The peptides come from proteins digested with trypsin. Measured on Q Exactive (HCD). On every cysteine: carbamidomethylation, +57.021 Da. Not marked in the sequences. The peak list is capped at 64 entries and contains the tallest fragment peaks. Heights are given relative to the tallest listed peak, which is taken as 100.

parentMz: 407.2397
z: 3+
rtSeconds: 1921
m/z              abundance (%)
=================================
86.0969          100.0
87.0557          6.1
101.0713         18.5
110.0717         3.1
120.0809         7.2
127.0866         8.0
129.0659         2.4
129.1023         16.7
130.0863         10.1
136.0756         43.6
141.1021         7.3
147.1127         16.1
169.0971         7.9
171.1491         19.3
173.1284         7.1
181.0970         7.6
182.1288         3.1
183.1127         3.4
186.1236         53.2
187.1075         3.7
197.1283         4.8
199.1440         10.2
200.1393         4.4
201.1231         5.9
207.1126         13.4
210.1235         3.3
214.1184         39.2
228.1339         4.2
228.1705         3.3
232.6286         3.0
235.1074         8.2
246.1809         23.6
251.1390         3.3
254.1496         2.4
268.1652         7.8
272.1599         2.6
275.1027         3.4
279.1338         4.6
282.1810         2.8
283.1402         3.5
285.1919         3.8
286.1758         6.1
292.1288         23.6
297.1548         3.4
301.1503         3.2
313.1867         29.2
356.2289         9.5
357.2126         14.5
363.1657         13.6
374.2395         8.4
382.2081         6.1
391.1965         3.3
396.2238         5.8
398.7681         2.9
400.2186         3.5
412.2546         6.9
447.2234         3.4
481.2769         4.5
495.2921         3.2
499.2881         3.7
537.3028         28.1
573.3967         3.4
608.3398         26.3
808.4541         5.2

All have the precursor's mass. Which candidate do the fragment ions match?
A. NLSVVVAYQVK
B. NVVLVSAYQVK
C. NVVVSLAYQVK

Option C.

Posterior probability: 0.99
Marked peaks:
147.11  y1
246.18  y2
374.24  y3
537.30  y4
608.34  y5
808.45  y7
214.12  b2
313.19  b3
412.25  b4
499.29  b5
129.10  y1-H2O
130.09  y1-NH3
228.17  y2-H2O
356.23  y3-H2O
357.21  y3-NH3
481.28  b5-H2O
87.06  a1
186.12  a2
285.19  a3
169.10  internal-VS-H2O
171.15  internal-VV-CO
173.13  internal-SL-CO
183.11  internal-SL-H2O
187.11  internal-VS
199.14  internal-VV
200.14  internal-QV-CO
201.12  internal-SL
207.11  internal-AY-CO
228.13  internal-QV
235.11  internal-AY
254.15  internal-SLA-H2O
268.17  internal-VVS-H2O
272.16  internal-SLA
286.18  internal-VVS
292.13  internal-YQ
363.17  internal-AYQ
391.20  internal-YQV
86.10  Imm-L/I
101.07  Imm-Q
136.08  Imm-Y